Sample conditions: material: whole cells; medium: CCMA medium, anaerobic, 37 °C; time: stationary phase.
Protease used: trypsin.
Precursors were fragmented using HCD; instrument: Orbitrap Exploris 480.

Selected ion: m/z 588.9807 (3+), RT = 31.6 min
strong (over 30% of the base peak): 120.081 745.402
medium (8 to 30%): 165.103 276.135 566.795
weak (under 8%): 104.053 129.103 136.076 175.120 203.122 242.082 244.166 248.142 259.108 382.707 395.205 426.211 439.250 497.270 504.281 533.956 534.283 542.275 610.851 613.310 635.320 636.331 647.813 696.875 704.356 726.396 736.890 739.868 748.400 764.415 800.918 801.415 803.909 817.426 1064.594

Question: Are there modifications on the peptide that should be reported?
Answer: No, there is none to report.

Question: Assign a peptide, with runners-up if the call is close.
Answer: FQPGDRPLQLAFGYR
ID confidence: firm
Next best: none close

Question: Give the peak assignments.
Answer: 175.120 (y1) | 395.205 (y3) | 542.275 (y4) | 613.310 (y5) | 726.396 (y6) | 1064.594 (y9) | 610.851 (y10^2) | 696.875 (y12^2) | 745.402 (y13^2) | 497.270 (y13^3) | 276.135 (b2) | 736.890 (y13-NH3^2) | 800.918 (y14-NH3^2) | 259.108 (b2-NH3) | 248.142 (a2) | 426.211 (int. PGDR) | 120.081 (imm F) | 136.076 (imm Y) | 801.415 (y14-NH3^2 M+1)
Apparently also in the isolation window: TFRDTPVPHDQLAQIMETVR [z=4] - 504.281 (y4) | 635.320 (y5) | 748.400 (y6) | 817.426 (b7)